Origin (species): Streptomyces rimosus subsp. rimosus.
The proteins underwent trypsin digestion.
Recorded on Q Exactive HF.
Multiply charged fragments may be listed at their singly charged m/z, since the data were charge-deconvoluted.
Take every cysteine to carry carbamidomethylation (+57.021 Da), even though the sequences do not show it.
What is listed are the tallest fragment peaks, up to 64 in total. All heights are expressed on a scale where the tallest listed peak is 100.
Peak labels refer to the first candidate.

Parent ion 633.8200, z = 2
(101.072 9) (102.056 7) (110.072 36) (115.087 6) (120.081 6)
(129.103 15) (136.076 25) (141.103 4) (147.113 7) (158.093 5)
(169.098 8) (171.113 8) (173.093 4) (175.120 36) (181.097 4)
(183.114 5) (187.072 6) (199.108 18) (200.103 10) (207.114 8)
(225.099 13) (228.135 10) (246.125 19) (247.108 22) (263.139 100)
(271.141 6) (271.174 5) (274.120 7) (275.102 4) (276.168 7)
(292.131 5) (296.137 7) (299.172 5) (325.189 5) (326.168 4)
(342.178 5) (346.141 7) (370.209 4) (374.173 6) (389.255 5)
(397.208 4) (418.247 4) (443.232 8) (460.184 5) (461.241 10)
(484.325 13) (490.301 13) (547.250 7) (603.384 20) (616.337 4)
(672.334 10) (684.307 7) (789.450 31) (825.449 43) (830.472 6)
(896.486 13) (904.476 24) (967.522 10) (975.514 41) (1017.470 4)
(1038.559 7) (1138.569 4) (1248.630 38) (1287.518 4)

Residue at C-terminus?
Arginine (R).

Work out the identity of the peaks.
- 175.120: y1 +R
- 276.168: y2 +T
- 389.255: y3 +I
- 490.301: y4 +T
- 603.384: y5 +L
- 789.450: y7 +GE
- 904.476: y8 +D
- 975.514: y9 +A
- 1138.569: y10 +Y
- 292.131: b2 +QY
- 158.093: y1-NH3
- 274.120: b2-H2O
- 275.102: b2-NH3
- 346.141: b3-NH3
- 460.184: b4-H2O
- 101.072: a1
- 102.056: imm. E
- 136.076: imm. Y

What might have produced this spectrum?
QYADGELTITR, 0.99

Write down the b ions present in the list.
b2.

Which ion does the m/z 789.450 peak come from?
For m/z 789.450, the assignment is y7: the last 7 residues (GELTITR), charge 1+.

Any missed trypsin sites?
It has none.

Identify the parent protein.
Long-chain-fatty-acid--CoA ligase (SRIMR7_18800, A0ABY3Z6Y0), residues 538 to 548.